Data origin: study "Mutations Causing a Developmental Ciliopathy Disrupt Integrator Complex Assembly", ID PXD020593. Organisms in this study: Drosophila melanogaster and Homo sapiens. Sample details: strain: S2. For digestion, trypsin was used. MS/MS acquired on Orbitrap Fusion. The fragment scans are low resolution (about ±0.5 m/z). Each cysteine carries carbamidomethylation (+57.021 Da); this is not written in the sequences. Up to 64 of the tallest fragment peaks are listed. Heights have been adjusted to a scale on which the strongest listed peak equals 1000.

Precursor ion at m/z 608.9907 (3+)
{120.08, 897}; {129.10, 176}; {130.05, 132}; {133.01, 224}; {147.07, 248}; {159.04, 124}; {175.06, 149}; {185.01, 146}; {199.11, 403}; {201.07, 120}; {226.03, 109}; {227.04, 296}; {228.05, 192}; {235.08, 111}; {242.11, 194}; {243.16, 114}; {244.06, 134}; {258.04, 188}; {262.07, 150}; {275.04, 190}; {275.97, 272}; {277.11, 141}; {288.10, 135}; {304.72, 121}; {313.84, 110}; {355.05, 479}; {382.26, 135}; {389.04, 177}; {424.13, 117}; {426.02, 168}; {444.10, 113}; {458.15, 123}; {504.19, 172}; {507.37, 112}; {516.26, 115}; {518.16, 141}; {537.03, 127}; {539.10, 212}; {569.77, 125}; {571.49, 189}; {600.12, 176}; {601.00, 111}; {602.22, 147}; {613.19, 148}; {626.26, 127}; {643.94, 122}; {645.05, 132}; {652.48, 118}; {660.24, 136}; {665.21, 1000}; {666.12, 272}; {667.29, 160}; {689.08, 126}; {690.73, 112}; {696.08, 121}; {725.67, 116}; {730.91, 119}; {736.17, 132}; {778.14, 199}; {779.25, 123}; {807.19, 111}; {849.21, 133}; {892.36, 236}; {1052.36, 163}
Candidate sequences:
- LLQLASFCNIFELEK: 0.99
Molecular formula: C84H133N19O24S
Calculated monoisotopic mass: 1823.9492 Da
Mass error: +0.6 ppm
Intensity explained: 47%
Backbone bonds with an ion: 12 of 14
Protein: Eukaryotic translation initiation factor 3 subunit A (eIF3a, Q9VN25)
Species: Drosophila melanogaster
Measured neutral mass: 1823.950 Da
Residues whose order the peaks leave open: L4-A5
Identified fragments:
{120.08, 897} <Imm-F>; {129.10, 176} <?>; {130.05, 132} <?>; {133.01, 224} <?>; {147.07, 248} <y1>; {159.04, 124} <?>; {175.06, 149} <?>; {185.01, 146} <?>; {199.11, 403} <a2>; {201.07, 120} <?>; {226.03, 109} <?>; {227.04, 296} <b2>; {228.05, 192} <?>; {235.08, 111} <?>; {242.11, 194} <?>; {243.16, 114} <?>; {244.06, 134} <?>; {258.04, 188} <y2-H2O>; {262.07, 150} <?>; {275.04, 190} <?>; {275.97, 272} <y2>; {277.11, 141} <?>; {288.10, 135} <?>; {304.72, 121} <?>; {313.84, 110} <?>; {355.05, 479} <b3>; {382.26, 135} <?>; {389.04, 177} <y3>; {424.13, 117} <?>; {426.02, 168} <?>; {444.10, 113} <?>; {458.15, 123} <?>; {504.19, 172} <?>; {507.37, 112} <?>; {516.26, 115} <?>; {518.16, 141} <y4>; {537.03, 127} <?>; {539.10, 212} <?>; {569.77, 125} <?>; {571.49, 189} <?>; {600.12, 176} <y9^2>; {601.00, 111} <?>; {602.22, 147} <?>; {613.19, 148} <?>; {626.26, 127} <b6>; {643.94, 122} <y10^2>; {645.05, 132} <?>; {652.48, 118} <?>; {660.24, 136} <?>; {665.21, 1000} <y5>; {666.12, 272} <y5 M+1>; {667.29, 160} <?>; {689.08, 126} <?>; {690.73, 112} <?>; {696.08, 121} <?>; {725.67, 116} <?>; {730.91, 119} <?>; {736.17, 132} <y12^2>; {778.14, 199} <y6>; {779.25, 123} <y6 M+1>; {807.19, 111} <?>; {849.21, 133} <?>; {892.36, 236} <y7>; {1052.36, 163} <y8>